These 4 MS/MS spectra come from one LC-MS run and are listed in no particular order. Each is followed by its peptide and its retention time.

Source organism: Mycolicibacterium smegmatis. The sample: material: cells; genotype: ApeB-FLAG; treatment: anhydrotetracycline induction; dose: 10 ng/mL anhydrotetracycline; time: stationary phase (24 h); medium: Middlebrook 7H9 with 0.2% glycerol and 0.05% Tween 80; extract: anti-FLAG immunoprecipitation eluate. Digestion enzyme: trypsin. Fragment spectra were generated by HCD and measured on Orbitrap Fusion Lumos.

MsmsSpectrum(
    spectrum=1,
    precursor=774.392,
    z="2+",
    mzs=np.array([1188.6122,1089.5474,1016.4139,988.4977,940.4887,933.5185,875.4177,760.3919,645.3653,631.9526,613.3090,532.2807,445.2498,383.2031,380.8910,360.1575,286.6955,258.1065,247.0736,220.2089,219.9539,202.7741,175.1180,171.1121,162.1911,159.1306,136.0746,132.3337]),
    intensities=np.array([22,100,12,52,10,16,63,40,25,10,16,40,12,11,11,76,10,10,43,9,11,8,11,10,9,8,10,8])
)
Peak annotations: y11 = 1089.5474; b3 = 360.1575; y9 = 875.4177; y10 = 988.4977; b2 = 247.0736; y8 = 760.3919; y6 = 532.2807; y7 = 645.3653; y12 = 1188.6122; y5 = 445.2498; y1 = 175.1180
First choice: MDLVTLDDISGAAAR - 0.99
Retention time: 54.8 min

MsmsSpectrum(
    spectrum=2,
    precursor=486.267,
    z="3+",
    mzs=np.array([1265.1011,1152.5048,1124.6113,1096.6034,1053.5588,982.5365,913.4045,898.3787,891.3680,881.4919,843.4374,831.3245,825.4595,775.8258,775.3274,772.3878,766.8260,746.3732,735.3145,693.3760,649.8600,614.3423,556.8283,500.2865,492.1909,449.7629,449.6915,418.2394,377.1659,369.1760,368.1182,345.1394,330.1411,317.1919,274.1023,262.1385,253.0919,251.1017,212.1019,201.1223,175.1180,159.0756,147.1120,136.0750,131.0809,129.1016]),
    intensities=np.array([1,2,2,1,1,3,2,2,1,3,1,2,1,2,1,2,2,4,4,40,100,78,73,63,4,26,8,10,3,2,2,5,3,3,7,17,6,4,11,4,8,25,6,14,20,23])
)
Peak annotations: y13++ = 649.8600; y12++ = 614.3423; y11++ = 556.8283; y10++ = 500.2865; y14++ = 693.3760; y9++ = 449.7629; b2 = 159.0756; a2 = 131.0809; b3-H2O = 212.1019; y4 = 418.2394; y1 = 175.1180; int(SAD) = 274.1023; b4 = 345.1394; int(VT) = 201.1223; y3 = 317.1919; y9-NH3 = 881.4919; y10-NH3 = 982.5365; b8 = 772.3878
First choice: ASADLTGRAPVTAAR - 0.99
Retention time: 18.3 min

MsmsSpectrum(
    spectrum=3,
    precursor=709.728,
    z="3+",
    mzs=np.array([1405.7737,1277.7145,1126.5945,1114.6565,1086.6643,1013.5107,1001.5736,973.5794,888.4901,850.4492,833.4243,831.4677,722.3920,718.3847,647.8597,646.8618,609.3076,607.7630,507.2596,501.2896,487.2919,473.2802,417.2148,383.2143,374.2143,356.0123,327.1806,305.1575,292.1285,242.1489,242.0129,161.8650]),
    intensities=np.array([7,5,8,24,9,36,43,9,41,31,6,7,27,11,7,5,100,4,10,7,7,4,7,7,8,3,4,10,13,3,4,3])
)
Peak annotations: y5 = 609.3076; b9 = 1001.5736; b8 = 888.4901; y8 = 1013.5107; y7 = 850.4492; y6 = 722.3920; b10 = 1114.6565; int(YQ) = 292.1285; b6 = 718.3847; y5++ = 305.1575; y8++ = 507.2596; a10 = 1086.6643; a9 = 973.5794; y9 = 1126.5945; y3 = 383.2143; y7-NH3++ = 417.2148; b7 = 831.4677; b9++ = 501.2896; b12 = 1405.7737; y7-NH3 = 833.4243; b11 = 1277.7145; int(QL) = 242.1489
First choice: YRDLGILGLLYQLPEHAR - 0.99
Retention time: 61.5 min

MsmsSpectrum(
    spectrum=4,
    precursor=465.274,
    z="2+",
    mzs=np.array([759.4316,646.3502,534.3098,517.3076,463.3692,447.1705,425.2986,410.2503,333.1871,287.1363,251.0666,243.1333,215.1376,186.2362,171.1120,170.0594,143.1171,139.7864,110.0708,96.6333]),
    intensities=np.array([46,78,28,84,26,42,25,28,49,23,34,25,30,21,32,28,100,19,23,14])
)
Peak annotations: a2 = 143.1171; y5 = 517.3076; y6 = 646.3502; y3 = 333.1871; y7 = 759.4316; b2 = 171.1120; int(LT) = 215.1376; int(LE) = 243.1333
First choice: GILEALTGR - 0.99
Retention time: 50.6 min